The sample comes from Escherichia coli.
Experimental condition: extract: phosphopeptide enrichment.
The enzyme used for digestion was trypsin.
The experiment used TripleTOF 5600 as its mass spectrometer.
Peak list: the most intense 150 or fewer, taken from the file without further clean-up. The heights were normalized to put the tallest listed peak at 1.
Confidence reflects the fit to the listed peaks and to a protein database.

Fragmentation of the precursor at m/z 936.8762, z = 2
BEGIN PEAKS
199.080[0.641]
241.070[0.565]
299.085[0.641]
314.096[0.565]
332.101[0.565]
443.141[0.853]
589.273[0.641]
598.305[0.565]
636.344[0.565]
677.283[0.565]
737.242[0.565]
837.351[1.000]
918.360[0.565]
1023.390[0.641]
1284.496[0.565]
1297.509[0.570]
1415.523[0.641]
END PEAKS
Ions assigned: none
Candidates, best first: none found
Precursor neutral mass: 1871.738 Da